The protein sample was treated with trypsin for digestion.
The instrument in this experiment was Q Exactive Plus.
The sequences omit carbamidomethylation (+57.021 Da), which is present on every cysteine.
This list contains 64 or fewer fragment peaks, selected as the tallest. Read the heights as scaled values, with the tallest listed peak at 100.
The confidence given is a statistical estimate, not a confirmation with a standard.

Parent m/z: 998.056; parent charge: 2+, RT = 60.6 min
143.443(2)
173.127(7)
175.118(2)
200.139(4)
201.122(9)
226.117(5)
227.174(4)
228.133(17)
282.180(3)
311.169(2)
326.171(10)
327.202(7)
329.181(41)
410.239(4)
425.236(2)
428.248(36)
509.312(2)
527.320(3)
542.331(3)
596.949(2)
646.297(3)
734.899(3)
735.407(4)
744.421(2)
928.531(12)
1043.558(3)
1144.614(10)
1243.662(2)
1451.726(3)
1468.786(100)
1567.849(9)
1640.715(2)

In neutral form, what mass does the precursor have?
The m/z less the proton mass (1.00728), all multiplied by 2, is 1994.097 Da.

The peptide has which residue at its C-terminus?
Arginine, i.e. R.

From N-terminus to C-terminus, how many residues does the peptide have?
Residue count: 18.

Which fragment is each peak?
173.127 a2, 175.118 y1, 200.139 int. VQ-CO, 201.122 b2, 226.117 int. PQ, 228.133 int. VQ, 311.169 b3-H2O, 327.202 int. VQV, 329.181 b3, 410.239 b4-H2O, 428.248 b4, 509.312 b5-H2O, 527.320 b5, 734.899 y13^2, 735.407 b7-NH3, 744.421 y6, 928.531 y8, 1043.558 y9, 1144.614 y10, 1243.662 y11, 1468.786 y13, 1567.849 y14

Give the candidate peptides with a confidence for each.
- TVQVVPQVTDAIQAWIAR | secure

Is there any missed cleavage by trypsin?
Missed sites: 0.

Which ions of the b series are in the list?
b2, b3, b4 and b5.

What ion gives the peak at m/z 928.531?
At m/z 928.531: y8, corresponding to the last 8 residues (AIQAWIAR), charge 1+.

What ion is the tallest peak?
The peak at m/z 1468.786 comes from y13, that is, the last 13 residues (PQVTDAIQAWIAR), charge 1+.